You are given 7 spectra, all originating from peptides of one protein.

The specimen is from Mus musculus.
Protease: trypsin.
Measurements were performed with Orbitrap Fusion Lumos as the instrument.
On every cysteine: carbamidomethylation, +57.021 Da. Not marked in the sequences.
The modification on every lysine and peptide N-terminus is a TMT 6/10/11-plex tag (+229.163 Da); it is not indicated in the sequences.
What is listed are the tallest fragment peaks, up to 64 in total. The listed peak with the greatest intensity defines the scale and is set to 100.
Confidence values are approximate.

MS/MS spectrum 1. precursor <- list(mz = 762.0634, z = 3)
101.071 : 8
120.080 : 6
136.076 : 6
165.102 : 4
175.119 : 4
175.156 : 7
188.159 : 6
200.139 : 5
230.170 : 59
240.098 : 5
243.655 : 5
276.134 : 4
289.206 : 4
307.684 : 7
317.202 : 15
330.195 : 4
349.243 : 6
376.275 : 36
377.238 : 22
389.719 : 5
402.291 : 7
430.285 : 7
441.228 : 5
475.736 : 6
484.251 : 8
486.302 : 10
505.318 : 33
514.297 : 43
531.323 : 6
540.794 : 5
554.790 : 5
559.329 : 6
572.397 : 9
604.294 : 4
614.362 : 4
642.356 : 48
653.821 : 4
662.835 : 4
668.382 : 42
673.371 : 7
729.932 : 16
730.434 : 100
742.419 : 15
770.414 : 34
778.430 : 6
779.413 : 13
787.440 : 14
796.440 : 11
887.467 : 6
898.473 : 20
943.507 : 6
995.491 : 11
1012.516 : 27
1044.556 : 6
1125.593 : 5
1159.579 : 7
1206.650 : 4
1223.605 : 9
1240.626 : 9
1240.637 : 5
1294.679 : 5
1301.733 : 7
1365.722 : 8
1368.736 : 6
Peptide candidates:
1) FHQQQNLDTFQYEK | confident, 99%
Annotation:
101.071	Imm-Q
120.080	Imm-F
136.076	Imm-Y
230.170	whole tag
276.134	internal FQ
349.243	a1
376.275	y1
377.238	b1
389.719	y4-H2O(2+)
441.228	b5-NH3(2+)
484.251	internal QQNL
486.302	a2
505.318	y2
514.297	b2
554.790	b7-NH3(2+)
614.362	a3
642.356	b3
668.382	y3
742.419	a4
770.414	b4
778.430	y4-H2O
779.413	y4-NH3
796.440	y4
898.473	b5
943.507	y5
995.491	b6-NH3
1012.516	b6
1044.556	y6
1125.593	b7
1159.579	y7
1223.605	b8-NH3
1240.626	b8

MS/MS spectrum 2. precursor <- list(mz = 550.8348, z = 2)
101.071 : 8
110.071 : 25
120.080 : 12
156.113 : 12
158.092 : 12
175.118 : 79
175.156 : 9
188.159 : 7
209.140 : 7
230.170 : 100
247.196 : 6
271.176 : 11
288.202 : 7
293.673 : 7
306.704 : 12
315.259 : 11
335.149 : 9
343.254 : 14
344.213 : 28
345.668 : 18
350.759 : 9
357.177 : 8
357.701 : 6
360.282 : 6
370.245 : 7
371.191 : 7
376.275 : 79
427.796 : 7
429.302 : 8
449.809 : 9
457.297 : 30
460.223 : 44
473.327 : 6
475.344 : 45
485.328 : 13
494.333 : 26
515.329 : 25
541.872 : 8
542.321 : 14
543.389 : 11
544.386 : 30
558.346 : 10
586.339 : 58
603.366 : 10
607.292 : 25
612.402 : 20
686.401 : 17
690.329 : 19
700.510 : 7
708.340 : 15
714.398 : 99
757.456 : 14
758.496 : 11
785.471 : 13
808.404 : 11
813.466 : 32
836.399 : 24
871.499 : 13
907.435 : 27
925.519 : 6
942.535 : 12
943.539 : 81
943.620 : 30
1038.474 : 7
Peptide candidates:
1) NLEQVLR | confident, 98%
Annotation:
101.071	Imm-Q
158.092	y1-NH3
175.118	y1
230.170	whole tag
271.176	y2-NH3
288.202	y2
344.213	b1
357.177	internal EQV
370.245	y3-NH3
371.191	internal LEQ
429.302	a2
457.297	b2
515.329	y4
542.321	p-NH3(2+)
558.346	a3
586.339	b3
686.401	a4
714.398	b4
757.456	y6
785.471	a5
813.466	b5

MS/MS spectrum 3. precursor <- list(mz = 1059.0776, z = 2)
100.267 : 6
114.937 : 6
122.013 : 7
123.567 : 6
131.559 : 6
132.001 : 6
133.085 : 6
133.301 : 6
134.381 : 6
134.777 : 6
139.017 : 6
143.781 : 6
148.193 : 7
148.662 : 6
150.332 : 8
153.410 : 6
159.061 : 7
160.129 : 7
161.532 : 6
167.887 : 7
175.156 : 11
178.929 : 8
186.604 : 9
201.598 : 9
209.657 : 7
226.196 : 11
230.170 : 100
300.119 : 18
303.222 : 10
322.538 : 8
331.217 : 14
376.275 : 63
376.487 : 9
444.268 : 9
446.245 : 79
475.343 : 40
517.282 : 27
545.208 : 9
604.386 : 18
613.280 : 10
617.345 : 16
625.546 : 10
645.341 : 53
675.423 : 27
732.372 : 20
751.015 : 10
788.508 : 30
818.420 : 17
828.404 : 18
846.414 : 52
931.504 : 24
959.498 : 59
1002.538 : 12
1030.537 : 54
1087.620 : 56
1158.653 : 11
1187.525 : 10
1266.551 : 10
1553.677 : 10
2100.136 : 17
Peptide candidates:
1) TDAQSNLAPSDLAEVK | confident, 99%
Annotation:
230.170	whole tag
300.119	internal PSD
303.222	a1
331.217	b1
376.275	y1
446.245	b2
475.343	y2
517.282	b3
604.386	y3
613.280	internal PSDLAE
617.345	a4
645.341	b4
675.423	y4
732.372	b5
788.508	y5
818.420	a6
828.404	b6-H2O
846.414	b6
931.504	a7
959.498	b7
1002.538	a8
1030.537	b8
1087.620	y8
1158.653	y9

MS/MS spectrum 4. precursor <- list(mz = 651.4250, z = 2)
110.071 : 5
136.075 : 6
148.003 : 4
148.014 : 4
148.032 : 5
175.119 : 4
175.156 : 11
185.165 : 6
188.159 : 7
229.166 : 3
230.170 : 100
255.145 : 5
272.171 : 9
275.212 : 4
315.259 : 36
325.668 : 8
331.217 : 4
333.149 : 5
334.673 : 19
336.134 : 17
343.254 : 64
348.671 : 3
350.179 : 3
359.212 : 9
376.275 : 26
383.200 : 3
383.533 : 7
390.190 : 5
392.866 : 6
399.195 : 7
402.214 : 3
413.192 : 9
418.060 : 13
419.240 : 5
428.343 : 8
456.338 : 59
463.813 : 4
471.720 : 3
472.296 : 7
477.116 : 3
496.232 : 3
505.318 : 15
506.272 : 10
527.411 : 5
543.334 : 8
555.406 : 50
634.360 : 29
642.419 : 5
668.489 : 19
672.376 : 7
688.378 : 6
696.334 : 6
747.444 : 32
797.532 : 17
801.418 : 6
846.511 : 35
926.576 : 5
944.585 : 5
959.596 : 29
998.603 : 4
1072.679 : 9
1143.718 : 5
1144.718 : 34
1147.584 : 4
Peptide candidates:
1) LIVIEEK | confident, 99%
Annotation:
230.170	whole tag
315.259	a1
343.254	b1
376.275	y1
428.343	a2
456.338	b2
505.318	y2
527.411	a3
555.406	b3
634.360	y3
642.419	p-H2O(2+)
668.489	b4
747.444	y4
797.532	b5
846.511	y5
926.576	b6
959.596	y6

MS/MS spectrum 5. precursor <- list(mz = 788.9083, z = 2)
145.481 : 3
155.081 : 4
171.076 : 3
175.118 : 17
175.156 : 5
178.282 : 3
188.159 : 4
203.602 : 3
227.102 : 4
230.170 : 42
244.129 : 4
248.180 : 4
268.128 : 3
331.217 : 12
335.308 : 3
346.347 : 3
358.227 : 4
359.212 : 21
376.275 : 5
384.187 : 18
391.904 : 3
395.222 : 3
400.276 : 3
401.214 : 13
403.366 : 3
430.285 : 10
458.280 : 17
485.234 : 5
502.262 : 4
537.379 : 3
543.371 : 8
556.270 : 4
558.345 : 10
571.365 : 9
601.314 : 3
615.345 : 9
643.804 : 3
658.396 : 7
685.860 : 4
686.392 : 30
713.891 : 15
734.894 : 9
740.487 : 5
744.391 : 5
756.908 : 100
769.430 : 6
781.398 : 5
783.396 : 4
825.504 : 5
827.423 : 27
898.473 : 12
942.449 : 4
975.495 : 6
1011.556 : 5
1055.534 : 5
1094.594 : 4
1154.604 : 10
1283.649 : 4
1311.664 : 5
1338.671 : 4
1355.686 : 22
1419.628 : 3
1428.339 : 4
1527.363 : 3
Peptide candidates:
1) EVIDM(ox)ELTPER | confident, 99%
Annotation:
175.118	y1
230.170	whole tag
331.217	a1
359.212	b1
384.187	y3-NH3
401.214	y3
430.285	a2
458.280	b2
485.234	y4-NH3
502.262	y4
543.371	a3
571.365	b3
615.345	y5
658.396	a4
686.392	b4
744.391	y6
756.908	p-CH4SO(2+)
769.430	b5-CH4SO
827.423	y7-CH4SO
898.473	b6-CH4SO
942.449	y8-CH4SO
1011.556	b7-CH4SO
1055.534	y9-CH4SO
1154.604	y10-CH4SO

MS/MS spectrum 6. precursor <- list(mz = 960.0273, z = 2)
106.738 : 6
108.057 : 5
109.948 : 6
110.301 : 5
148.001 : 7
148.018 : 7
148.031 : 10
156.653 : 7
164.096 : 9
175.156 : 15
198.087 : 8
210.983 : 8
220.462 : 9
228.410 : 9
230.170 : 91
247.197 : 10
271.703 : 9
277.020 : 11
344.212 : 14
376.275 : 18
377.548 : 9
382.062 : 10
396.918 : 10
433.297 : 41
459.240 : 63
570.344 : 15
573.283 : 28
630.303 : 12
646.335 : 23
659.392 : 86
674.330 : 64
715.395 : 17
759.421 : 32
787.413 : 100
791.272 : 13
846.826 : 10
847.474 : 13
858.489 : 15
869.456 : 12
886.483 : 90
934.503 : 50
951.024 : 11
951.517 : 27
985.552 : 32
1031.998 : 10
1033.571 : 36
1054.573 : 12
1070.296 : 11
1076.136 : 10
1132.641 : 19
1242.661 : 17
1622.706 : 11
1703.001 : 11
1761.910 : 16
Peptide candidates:
1) NDNTLVVSSTPEGK | confident, 99%
Annotation:
230.170	whole tag
344.212	b1
376.275	y1
433.297	y2
459.240	b2
573.283	b3
646.335	a4
659.392	y4
674.330	b4
759.421	a5
787.413	b5
847.474	y6
858.489	a6
869.456	b6-NH3
886.483	b6
934.503	y7
951.024	p-H2O(2+)
951.517	p-NH3(2+)
985.552	b7
1033.571	y8
1054.573	b8-H2O
1132.641	y9
1242.661	b10-H2O

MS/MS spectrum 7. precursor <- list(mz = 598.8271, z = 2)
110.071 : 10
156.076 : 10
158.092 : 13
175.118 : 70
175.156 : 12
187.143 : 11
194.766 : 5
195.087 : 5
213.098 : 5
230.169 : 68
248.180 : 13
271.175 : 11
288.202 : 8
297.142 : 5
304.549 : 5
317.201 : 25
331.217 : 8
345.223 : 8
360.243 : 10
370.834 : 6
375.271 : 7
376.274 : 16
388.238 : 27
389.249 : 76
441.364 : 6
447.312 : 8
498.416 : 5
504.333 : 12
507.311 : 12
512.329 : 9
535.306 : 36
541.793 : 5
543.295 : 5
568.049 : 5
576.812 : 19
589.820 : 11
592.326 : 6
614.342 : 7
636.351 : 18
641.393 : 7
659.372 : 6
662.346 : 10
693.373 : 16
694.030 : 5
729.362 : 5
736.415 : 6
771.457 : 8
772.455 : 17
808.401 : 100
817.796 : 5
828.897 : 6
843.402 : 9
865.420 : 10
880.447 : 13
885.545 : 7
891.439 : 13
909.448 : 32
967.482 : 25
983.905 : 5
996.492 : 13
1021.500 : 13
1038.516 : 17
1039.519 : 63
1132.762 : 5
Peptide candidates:
1) SAFTGDTLR | confident, 99%
Annotation:
158.092	y1-NH3
175.118	y1
230.169	whole tag
271.175	y2-NH3
288.202	y2
317.201	b1
360.243	a2
388.238	b2
389.249	y3
507.311	a3
535.306	b3
589.820	p-H2O(2+)
636.351	b4
662.346	y6
693.373	b5
808.401	b6
880.447	y8
891.439	b7-H2O
909.448	b7

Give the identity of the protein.
E3 ubiquitin-protein ligase RNF213 (Rnf213, E9Q555).